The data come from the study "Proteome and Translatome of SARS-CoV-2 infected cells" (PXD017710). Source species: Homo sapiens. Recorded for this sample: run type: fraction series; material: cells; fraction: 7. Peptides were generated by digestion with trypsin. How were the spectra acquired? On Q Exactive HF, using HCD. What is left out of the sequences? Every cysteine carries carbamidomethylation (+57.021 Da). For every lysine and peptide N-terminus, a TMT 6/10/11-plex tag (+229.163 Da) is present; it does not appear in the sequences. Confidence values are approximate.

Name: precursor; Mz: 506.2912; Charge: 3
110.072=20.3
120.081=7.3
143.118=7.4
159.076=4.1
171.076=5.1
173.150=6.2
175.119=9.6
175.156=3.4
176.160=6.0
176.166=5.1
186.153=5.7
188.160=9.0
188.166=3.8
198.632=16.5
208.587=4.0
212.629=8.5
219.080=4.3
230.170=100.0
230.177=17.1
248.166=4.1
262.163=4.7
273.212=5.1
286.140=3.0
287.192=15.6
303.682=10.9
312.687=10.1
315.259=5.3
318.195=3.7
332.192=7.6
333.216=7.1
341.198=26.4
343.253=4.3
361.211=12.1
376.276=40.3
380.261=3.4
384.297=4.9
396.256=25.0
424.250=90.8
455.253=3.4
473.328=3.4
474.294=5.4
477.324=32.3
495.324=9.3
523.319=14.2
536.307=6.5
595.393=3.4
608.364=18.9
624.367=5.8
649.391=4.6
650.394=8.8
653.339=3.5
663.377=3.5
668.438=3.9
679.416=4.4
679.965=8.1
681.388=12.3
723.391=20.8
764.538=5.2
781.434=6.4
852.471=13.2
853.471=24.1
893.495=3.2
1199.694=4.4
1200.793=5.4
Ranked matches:
1. GHVTGIDMTK (secure)
Modified residues: only the fixed ones; Molecular formula: C60[13C]8H115N15[15N]2O19S; Monoisotopic mass: 1515.8485 Da; Precursor mass error: +2.2 ppm; Share of listed intensity explained: 64%; Backbone bonds with an ion: 9 of 9; Protein: Arsenite methyltransferase (AS3MT, Q9HBK9); Location: 96-105; Taxon: Homo sapiens; Residues the ladder does not order: none
Annotated peaks: Imm-H = 110.072, internal-TG = 159.076, b2 2+ = 212.629, intact tag = 230.170, b3 2+ = 262.163, internal-GID = 286.140, b1 = 287.192, b4-H2O 2+ = 303.682, b4 2+ = 312.687, b5-H2O 2+ = 332.192, b5 2+ = 341.198, y1 = 376.276, a2 = 396.256, b2 = 424.250, b7 2+ = 455.253, y2 = 477.324, a3 = 495.324, b3 = 523.319, y3 = 608.364, b4 = 624.367, b5-H2O = 663.377, b5 = 681.388, y4 = 723.391, y6 = 893.495